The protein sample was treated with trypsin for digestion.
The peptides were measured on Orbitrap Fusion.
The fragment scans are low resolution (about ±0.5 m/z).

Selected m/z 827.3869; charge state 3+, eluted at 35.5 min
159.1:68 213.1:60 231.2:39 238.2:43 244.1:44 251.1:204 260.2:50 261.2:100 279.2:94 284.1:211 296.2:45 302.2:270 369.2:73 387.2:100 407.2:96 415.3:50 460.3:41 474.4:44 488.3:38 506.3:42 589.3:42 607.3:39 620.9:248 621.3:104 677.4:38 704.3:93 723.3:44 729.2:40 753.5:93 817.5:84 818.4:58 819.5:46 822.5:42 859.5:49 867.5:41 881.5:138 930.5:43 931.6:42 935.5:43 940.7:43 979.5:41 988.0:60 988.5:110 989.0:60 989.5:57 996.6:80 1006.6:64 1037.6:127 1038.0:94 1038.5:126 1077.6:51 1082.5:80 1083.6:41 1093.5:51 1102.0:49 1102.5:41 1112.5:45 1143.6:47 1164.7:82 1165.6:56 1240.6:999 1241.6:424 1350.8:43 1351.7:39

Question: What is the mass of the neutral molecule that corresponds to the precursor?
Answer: The value is 2479.139 Da, the product of (m/z − 1.00728) and 3.

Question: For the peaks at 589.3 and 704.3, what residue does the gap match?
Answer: The residue matching the gap of 115.0 is aspartate (D), residue mass 115.0.

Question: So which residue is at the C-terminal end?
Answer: It is lysine (K).

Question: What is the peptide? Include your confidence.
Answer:
  DYQVEDDKHWSFLIDDNVNK	0.99

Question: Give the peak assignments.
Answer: 261.2 -> y_2; 474.4 -> y_4; 589.3 -> y_5; 704.3 -> y_6; 817.5 -> y_7; 930.5 -> y_8; 1077.6 -> y_9; 1164.7 -> y_10; 1350.8 -> y_11; 988.0 -> y_16²⁺; 1037.6 -> y_17²⁺; 279.2 -> b_2; 407.2 -> b_3; 506.3 -> b_4; 244.1 -> y_2-NH3; 488.3 -> b_4-H2O; 1112.5 -> b_9-H2O; 251.1 -> a_2; 607.3 -> a_5; 159.1 -> imm W; 1165.6 -> y_10 M+1; 1351.7 -> y_11 M+1